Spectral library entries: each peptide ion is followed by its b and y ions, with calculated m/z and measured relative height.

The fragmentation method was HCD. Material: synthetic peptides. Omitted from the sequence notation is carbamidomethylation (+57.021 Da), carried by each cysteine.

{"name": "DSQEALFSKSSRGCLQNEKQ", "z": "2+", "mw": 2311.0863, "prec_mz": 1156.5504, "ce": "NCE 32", "mzs": [275.171, 460.167, 518.257, 531.205, 644.289, 791.357, 834.910, 891.452, 926.970, 954.947, 1019.468, 1083.516, 1099.037, 1306.617, 1521.744], "intensities": [23, 45, 14, 47, 31, 15, 27, 19, 18, 27, 23, 100, 47, 19, 14], "label": ["y2", "b4", "y4", "b5", "b6", "b7", "y14++", "y15++", "y16++", "b17++", "b18++", "b19++", "y19++", "y11", "y13"]}

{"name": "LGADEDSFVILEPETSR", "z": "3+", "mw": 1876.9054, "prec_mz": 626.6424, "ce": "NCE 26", "mzs": [171.113, 175.119, 295.151, 363.199, 492.241, 589.294, 601.246, 718.337, 831.421, 835.347, 934.415, 944.505, 1047.499, 1160.583, 1289.626], "intensities": [2, 2, 37, 4, 2, 100, 4, 25, 21, 14, 36, 9, 28, 5, 2], "label": ["b2", "y1", "y5++", "y3", "y4", "y5", "b6", "y6", "y7", "b8", "b9", "y8", "b10", "b11", "b12"]}

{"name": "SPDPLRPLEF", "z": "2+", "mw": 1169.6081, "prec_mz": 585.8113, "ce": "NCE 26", "mzs": [166.086, 185.092, 295.129, 300.119, 333.682, 382.208, 397.172, 408.213, 436.255, 438.751, 493.769, 503.272, 505.266, 510.256, 542.295, 661.367, 666.357, 763.410, 774.451, 871.504, 876.494, 986.531, 1005.536, 1083.583], "intensities": [32, 30, 7, 77, 1, 1, 2, 1, 24, 4, 15, 59, 29, 4, 53, 12, 32, 1, 8, 100, 16, 39, 22, 1], "label": ["y1", "b2", "y2", "b3", "b6++", "b7++", "b4", "y3", "y7++", "b8++", "y8++", "b9++", "y4", "b5", "y9++", "y5", "b6", "b7", "y6", "y7", "b8", "y8", "b9", "y9"]}

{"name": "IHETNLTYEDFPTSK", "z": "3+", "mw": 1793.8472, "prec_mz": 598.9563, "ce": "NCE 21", "mzs": [147.113, 216.626, 234.145, 251.150, 290.160, 298.145, 335.193, 347.674, 354.687, 380.193, 405.211, 412.195, 432.245, 481.241, 486.743, 493.727, 544.251, 551.264, 579.314, 595.283, 600.793, 608.778, 682.312, 694.341, 708.367, 730.838, 772.859, 809.415, 823.383, 824.878, 841.389, 972.479, 986.447, 1087.494, 1101.521, 1216.548, 1363.616], "intensities": [3, 1, 5, 6, 2, 3, 4, 1, 17, 3, 68, 7, 41, 2, 8, 81, 20, 10, 33, 40, 3, 11, 3, 75, 80, 1, 1, 50, 87, 1, 4, 12, 100, 14, 1, 5, 1], "label": ["y1", "y4++", "y2", "b2", "y5++", "b5++", "y3", "y6++", "b6++", "b3", "b7++", "y7++", "y4", "b4", "b8++", "y8++", "y9++", "b9++", "y5", "b5", "y10++", "b10++", "b11++", "y6", "b6", "b12++", "y13++", "b7", "y7", "b14++", "y14++", "b8", "y8", "y9", "b9", "b10", "b11"]}

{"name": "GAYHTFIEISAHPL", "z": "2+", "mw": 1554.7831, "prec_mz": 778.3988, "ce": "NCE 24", "mzs": [132.102, 229.155, 429.188, 524.283, 530.236, 632.838, 637.367, 664.325, 712.852, 766.409, 879.493, 1026.562, 1032.515, 1127.609, 1190.584, 1327.643], "intensities": [10, 100, 24, 22, 42, 33, 13, 93, 35, 20, 21, 34, 20, 33, 14, 33], "label": ["y1", "y2", "b4", "y5", "b5", "y11++", "y6", "b12++", "b13++", "y7", "y8", "y9", "b9", "y10", "b11", "b12"]}

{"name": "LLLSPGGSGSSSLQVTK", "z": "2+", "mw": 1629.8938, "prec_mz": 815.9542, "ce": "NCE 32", "mzs": [147.113, 227.175, 248.160, 340.259, 347.229, 427.292, 475.287, 525.775, 588.372, 602.812, 646.328, 675.404, 702.870, 762.436, 849.468, 906.489, 993.521, 1050.543, 1107.564, 1204.617, 1291.649, 1404.733], "intensities": [6, 78, 12, 18, 7, 13, 9, 1, 4, 100, 25, 5, 1, 6, 5, 12, 7, 12, 24, 85, 23, 7], "label": ["y1", "b2", "y2", "b3", "y3", "b4", "y4", "y11++", "y5", "y13++", "y14++", "y6", "y15++", "y7", "y8", "y9", "y10", "y11", "y12", "y13", "y14", "y15"]}

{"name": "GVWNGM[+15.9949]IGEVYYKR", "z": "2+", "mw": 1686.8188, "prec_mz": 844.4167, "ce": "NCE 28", "mzs": [157.097, 175.119, 303.214, 343.176, 457.219, 466.277, 514.241, 587.800, 616.311, 629.341, 661.276, 673.332, 728.409, 766.372, 774.360, 815.906, 857.452, 914.473, 1027.557, 1059.493, 1174.593, 1222.556, 1231.614, 1345.657, 1531.736], "intensities": [5, 22, 12, 11, 8, 16, 4, 4, 14, 24, 5, 33, 18, 100, 8, 17, 13, 90, 46, 5, 14, 4, 41, 24, 6], "label": ["b2", "y1", "y2", "b3", "b4", "y3", "b5", "y9++", "y10++", "y4", "b6", "y11++", "y5", "y12++", "b7", "y13++", "y6", "y7", "y8", "b10", "y9", "b11", "y10", "y11", "y12"]}

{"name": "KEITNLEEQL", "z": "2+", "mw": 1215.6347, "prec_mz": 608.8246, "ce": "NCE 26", "mzs": [132.102, 260.160, 350.205, 371.229, 414.727, 472.277, 479.248, 543.277, 586.320, 699.404, 828.446, 957.489, 1085.547], "intensities": [25, 44, 6, 23, 11, 11, 24, 22, 16, 55, 100, 80, 48], "label": ["y1", "y2", "b6++", "b3", "b7++", "b4", "b8++", "b9++", "b5", "b6", "b7", "b8", "b9"]}

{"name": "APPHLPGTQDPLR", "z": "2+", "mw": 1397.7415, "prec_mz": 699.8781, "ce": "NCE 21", "mzs": [169.097, 385.256, 403.209, 516.293, 615.833, 664.359, 883.463, 996.547, 1014.500, 1133.606, 1230.659], "intensities": [19, 40, 11, 89, 41, 39, 100, 12, 19, 4, 29], "label": ["b2", "y3", "b4", "b5", "y11++", "y12++", "y8", "y9", "b10", "y10", "y11"]}

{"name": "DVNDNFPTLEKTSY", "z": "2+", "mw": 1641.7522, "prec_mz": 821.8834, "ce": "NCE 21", "mzs": [182.081, 215.103, 269.113, 329.146, 370.161, 444.173, 469.745, 498.256, 543.279, 558.215, 627.298, 637.307, 657.814, 687.830, 705.284, 714.836, 731.346, 740.383, 764.370, 802.337, 841.430, 903.384, 938.483, 1016.468, 1085.551, 1145.511, 1199.594, 1273.606, 1314.621, 1374.654, 1428.664, 1461.686], "intensities": [7, 13, 21, 8, 9, 9, 1, 37, 1, 14, 26, 1, 1, 8, 60, 29, 17, 11, 2, 1, 6, 3, 100, 6, 15, 10, 7, 3, 8, 9, 6, 2], "label": ["y1", "b2", "y2", "b3", "y3", "b4", "y8++", "y4", "y9++", "b5", "y5", "b11++", "y11++", "b12++", "b6", "y12++", "b13++", "y6", "y13++", "b7", "y7", "b8", "y8", "b9", "y9", "b10", "y10", "b11", "y11", "b12", "y12", "b13"]}

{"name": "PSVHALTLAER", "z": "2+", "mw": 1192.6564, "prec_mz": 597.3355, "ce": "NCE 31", "mzs": [175.119, 185.092, 284.160, 375.199, 421.219, 455.759, 488.283, 492.257, 505.293, 548.809, 589.330, 605.341, 702.414, 773.452, 910.510, 1009.579, 1096.611], "intensities": [18, 17, 12, 3, 17, 80, 9, 16, 16, 21, 29, 3, 56, 100, 51, 7, 8], "label": ["y1", "b2", "b3", "y3", "b4", "y8++", "y4", "b5", "y9++", "y10++", "y5", "b6", "y6", "y7", "y8", "y9", "y10"]}

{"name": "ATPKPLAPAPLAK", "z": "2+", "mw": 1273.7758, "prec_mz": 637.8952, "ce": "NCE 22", "mzs": [147.113, 173.092, 218.150, 398.240, 428.287, 439.279, 551.853, 596.377, 602.377, 667.414, 679.414, 847.504, 877.551, 1057.641, 1102.698, 1128.678], "intensities": [2, 2, 2, 2, 9, 5, 100, 9, 2, 2, 2, 6, 78, 2, 3, 3], "label": ["y1", "b2", "y2", "b4", "y4", "y9++", "y11++", "y6", "y12++", "y7", "b7", "b9", "y9", "b11", "y11", "b12"]}

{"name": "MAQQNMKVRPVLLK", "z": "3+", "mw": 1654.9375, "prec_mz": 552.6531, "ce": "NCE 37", "mzs": [147.113, 187.144, 203.085, 260.197, 331.143, 373.281, 476.837, 542.357, 544.279, 569.402, 573.245, 599.379, 642.339, 663.408, 698.881, 725.503, 727.437, 762.956, 824.572, 952.667, 1083.707, 1197.750, 1325.809], "intensities": [100, 4, 20, 31, 9, 11, 6, 6, 8, 10, 5, 16, 11, 19, 4, 16, 10, 17, 24, 17, 9, 22, 5], "label": ["y1", "y3++", "b2", "y2", "b3", "y3", "y8++", "y9++", "b9++", "y5", "b5", "y10++", "b11++", "y11++", "b12++", "y6", "y12++", "y13++", "y7", "y8", "y9", "y10", "y11"]}